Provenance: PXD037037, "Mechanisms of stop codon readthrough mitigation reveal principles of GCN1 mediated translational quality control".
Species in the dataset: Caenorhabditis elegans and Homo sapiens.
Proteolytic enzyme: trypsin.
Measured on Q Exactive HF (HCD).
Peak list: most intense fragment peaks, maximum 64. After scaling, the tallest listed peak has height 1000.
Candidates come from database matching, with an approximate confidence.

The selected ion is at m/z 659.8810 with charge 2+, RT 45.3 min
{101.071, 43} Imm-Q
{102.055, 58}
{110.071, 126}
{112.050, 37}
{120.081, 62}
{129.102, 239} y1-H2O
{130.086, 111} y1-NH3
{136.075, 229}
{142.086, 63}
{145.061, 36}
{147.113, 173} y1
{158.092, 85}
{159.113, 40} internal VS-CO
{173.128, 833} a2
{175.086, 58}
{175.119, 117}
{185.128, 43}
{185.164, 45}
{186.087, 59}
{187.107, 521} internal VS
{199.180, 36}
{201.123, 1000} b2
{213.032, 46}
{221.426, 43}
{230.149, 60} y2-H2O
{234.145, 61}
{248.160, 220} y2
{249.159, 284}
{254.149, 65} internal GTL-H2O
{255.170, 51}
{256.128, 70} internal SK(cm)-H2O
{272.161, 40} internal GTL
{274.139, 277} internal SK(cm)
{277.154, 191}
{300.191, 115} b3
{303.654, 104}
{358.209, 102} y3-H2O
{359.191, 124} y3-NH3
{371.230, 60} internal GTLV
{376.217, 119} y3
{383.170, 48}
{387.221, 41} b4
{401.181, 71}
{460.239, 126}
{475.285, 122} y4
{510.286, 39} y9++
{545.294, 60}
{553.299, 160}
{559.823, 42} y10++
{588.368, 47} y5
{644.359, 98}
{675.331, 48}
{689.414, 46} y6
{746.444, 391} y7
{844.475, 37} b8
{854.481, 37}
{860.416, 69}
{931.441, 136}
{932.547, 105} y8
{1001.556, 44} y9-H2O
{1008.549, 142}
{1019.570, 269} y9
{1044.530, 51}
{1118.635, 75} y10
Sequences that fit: {"SLVSK(cm)GTLVQTK": 0.75}
Measured neutral mass: 1317.747 Da